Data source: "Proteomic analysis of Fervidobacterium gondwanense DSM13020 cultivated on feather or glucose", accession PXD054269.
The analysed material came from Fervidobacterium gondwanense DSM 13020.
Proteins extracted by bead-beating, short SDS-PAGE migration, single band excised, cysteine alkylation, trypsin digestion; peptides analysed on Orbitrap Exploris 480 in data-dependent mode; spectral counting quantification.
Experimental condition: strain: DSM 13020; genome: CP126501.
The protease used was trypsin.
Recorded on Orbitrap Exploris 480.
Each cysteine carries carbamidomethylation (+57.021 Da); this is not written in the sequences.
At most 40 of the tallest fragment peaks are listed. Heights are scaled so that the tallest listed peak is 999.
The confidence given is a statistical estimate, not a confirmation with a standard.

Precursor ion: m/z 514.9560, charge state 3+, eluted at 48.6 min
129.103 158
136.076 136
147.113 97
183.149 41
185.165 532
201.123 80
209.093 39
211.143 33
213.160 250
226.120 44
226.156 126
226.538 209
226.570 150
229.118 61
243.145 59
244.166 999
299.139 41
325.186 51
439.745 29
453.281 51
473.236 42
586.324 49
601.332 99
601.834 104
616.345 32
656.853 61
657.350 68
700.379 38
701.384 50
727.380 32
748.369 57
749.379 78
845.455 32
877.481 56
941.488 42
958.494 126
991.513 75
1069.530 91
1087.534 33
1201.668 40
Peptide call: IVEPLNKYINDPK
Confidence: near certain, 99%
Modified residues: none
Molecular formula: C71H115N17O21
Calculated mass: 1541.8453 Da
Protein's organism: Fervidobacterium gondwanense
Order taken from the database: I1-V2, P4-L5, N10-D11
Peak assignments:
m/z 244.17: y2
m/z 185.17: a2
m/z 213.16: b2
m/z 129.10: y1-H2O
m/z 136.08: immonium Y
m/z 226.16: y2-H2O
m/z 601.83: y10²⁺ M+1
m/z 601.33: y10²⁺
m/z 147.11: y1
m/z 201.12: int. VE-CO
m/z 749.38: y6
m/z 991.51: y8
m/z 657.35: y11-NH3²⁺
m/z 656.85: y11-H2O²⁺
m/z 229.12: int. VE
m/z 243.15: int. NK
m/z 877.48: y7
m/z 453.28: int. PLNK
m/z 325.19: int. PLN
m/z 586.32: y5
m/z 473.24: y4
m/z 183.15: int. PL-CO
m/z 1201.67: y10
m/z 211.14: int. PL
m/z 616.35: int. PLNKY